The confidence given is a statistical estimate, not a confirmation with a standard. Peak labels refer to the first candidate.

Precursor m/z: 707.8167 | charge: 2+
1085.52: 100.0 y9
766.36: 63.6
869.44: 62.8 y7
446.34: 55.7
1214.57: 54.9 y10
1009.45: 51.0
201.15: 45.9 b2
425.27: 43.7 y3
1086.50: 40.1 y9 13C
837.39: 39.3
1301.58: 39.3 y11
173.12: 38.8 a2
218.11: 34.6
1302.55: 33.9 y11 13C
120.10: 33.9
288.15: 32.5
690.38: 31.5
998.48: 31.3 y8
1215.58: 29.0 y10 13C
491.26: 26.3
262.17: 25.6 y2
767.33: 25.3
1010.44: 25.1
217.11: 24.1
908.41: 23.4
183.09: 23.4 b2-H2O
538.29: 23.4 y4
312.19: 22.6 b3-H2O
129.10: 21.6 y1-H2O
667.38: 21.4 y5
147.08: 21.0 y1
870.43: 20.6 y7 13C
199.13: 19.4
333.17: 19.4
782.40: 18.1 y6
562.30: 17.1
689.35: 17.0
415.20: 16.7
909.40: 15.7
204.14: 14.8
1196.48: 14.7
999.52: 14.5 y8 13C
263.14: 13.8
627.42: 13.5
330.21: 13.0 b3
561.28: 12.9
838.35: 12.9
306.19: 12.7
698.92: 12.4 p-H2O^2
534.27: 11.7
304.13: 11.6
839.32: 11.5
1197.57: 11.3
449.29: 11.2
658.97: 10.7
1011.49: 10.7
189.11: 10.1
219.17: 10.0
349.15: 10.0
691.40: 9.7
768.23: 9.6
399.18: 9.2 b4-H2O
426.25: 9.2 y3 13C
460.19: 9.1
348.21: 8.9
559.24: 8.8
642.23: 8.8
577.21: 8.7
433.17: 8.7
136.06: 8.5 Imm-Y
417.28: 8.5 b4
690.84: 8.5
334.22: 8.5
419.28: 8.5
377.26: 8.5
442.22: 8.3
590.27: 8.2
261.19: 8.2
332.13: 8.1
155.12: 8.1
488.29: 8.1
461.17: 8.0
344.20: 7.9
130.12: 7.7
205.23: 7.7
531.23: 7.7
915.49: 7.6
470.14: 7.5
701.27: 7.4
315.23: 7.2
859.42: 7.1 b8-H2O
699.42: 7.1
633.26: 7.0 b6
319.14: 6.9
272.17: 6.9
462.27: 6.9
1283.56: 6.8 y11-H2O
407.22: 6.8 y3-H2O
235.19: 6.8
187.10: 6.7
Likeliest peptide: LSESESDELYDK
Match probability: 99%
Chemical formula: C59H91N13O27 | Explained intensity: 44% | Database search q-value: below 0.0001 | Order taken from the database: none

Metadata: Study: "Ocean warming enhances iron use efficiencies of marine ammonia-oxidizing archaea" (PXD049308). In terms of species, the sample is from Nitrosopumilus maritimus SCM1. Conditions of this sample: strain: SCM1; material: whole cells; medium: trace metal clean medium with 1 mM ammonia. Enzyme used for proteolysis: trypsin. Source instrument: Orbitrap Fusion. Expect fragment mass errors of up to 0.5 m/z.